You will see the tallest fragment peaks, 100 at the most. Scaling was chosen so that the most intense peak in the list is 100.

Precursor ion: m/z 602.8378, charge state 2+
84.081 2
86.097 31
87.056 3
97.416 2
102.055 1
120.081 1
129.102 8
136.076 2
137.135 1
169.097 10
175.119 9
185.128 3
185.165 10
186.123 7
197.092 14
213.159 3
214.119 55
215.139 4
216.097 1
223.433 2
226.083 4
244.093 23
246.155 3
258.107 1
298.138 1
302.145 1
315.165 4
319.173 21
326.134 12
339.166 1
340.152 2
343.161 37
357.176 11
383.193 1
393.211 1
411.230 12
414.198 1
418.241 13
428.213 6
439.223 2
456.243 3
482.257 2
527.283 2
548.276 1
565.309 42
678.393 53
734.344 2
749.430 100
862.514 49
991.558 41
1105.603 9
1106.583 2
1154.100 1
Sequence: VNELALFVGSR
Conf.: high, 99%
Modified residues: none; Theoretical neutral mass: 1203.6612 Da; Matched intensity: 88%; Protein match: Uncharacterized protein (NVIE_027770, A0A060HKL0); Position in protein: 39-49; Species: Nitrososphaera viennensis; Stretches of unproven order: G9-S10
Ions assigned: 86.097 (Imm-L/I), 87.056 (Imm-N), 102.055 (Imm-E), 120.081 (Imm-F), 175.119 (y1), 185.128 (int(LA)), 186.123 (a2), 197.092 (b2-NH3), 214.119 (b2), 216.097 (int(NE-CO)), 226.083 (int(NE-H2O)), 244.093 (int(NE)), 302.145 (y3-NH3), 315.165 (a3), 319.173 (y3), 326.134 (b3-NH3), 339.166 (int(NEL-H2O)), 343.161 (b3), 357.176 (int(NEL)), 418.241 (y4), 428.213 (int(NELA)), 439.223 (b4-NH3), 456.243 (b4), 527.283 (b5), 565.309 (y5), 678.393 (y6), 749.430 (y7), 862.514 (y8), 991.558 (y9), 1105.603 (y10)

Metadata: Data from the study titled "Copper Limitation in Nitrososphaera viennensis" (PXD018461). The biological source of the sample is Nitrososphaera viennensis EN76. Sample conditions: strain: EN76; material: cells; treatment: copper limitation (TETA chelator); time: 13 days; extract: TRIzol protein extract. The proteins underwent trypsin digestion. For these measurements the instrument was Q Exactive Plus. Fragments with a clear isotope pattern were recalculated as singly charged ions.